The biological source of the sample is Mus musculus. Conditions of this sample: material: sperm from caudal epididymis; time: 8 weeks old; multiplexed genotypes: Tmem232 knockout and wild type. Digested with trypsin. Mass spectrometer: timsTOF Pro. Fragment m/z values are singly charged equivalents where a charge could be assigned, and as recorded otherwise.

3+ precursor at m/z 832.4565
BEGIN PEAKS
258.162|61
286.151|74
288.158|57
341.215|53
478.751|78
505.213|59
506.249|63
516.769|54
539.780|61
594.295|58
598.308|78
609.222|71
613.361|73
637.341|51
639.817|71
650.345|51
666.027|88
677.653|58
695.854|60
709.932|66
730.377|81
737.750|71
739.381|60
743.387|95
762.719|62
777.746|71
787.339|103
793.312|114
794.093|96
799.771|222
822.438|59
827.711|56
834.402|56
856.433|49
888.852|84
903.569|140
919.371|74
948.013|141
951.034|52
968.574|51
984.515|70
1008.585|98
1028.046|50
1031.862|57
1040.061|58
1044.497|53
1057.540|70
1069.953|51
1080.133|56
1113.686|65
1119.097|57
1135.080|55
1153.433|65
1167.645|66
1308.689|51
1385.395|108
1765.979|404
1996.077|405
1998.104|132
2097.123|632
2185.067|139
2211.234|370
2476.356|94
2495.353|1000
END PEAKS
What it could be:
1) VWITTEPHDRFPITLLQTSIK, 0.90
Mods: none; Theoretical neutral mass: 2494.3584 Da; Intensity explained: 42%; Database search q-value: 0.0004; Taxon: Mus musculus; Neutral mass: 2494.348 Da; Residues whose order the peaks leave open: V1-W2, P7-F11, P12-I13, T14-K21
Fragment ions: a2 258.162 | b2 286.151 | b6 730.377 | y8 903.569 | y16^2 948.013 | y18-H2O^2 1040.061 | y10 1113.686 | y15 1765.979 | y17 1996.077 | y18 2097.123 | precursor 2495.353